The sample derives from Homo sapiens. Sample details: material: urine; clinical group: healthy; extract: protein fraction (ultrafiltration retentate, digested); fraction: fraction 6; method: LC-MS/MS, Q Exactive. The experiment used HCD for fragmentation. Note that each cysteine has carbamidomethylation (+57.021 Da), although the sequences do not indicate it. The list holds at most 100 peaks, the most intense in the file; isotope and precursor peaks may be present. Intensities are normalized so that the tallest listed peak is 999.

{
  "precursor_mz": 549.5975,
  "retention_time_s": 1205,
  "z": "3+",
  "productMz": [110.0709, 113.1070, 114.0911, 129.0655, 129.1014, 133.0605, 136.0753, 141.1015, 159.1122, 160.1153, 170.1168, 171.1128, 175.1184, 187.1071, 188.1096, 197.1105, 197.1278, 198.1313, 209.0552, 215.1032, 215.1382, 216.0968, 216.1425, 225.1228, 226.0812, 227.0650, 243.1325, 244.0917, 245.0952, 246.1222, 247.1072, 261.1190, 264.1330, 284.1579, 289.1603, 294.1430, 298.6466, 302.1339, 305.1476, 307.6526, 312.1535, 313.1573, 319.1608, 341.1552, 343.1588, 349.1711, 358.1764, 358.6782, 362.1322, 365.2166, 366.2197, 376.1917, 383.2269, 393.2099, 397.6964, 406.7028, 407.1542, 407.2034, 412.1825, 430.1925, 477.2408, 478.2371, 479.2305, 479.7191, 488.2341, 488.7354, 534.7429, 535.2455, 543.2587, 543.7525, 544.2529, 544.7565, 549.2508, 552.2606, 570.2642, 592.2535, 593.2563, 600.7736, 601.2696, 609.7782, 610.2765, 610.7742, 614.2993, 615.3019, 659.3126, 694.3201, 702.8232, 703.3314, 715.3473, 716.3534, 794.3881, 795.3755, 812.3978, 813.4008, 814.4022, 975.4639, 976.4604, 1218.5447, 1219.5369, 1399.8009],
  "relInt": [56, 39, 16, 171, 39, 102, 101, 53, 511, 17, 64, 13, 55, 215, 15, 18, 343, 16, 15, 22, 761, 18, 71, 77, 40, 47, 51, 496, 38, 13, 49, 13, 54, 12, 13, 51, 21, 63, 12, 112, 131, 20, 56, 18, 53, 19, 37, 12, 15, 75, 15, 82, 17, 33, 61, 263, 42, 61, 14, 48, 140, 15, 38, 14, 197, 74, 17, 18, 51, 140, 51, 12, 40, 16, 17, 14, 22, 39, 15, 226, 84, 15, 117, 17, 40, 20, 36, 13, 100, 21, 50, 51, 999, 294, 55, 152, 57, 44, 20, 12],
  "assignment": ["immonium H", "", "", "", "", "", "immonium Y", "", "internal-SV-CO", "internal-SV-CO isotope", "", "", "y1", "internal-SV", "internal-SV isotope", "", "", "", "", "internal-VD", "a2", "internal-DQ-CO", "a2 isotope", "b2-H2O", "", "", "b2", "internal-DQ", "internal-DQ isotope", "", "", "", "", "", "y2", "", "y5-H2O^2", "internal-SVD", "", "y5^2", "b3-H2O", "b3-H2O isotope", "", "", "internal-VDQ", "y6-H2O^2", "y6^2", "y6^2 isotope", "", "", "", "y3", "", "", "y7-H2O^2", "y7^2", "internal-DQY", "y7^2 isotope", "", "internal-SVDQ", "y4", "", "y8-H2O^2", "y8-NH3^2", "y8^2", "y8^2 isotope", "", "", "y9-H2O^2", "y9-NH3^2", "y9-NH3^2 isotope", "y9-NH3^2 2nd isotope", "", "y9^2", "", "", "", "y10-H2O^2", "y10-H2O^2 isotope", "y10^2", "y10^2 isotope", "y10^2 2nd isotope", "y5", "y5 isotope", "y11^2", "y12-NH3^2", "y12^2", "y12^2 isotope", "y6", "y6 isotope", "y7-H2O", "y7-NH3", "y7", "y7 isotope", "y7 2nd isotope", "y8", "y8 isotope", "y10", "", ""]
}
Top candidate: EISVDQYPTHTSNR 99%
Modified residues: none; Elemental formula: C69H107N21O26; Calculated mass: 1645.7696 Da; Matched intensity: 81%; Cleavages seen: 12 of 13; Source protein: Chondroitin sulfate proteoglycan 4 (CSPG4, Q6UVK1); Location: 297-310; Species: Homo sapiens; Order taken from the database: E1-I2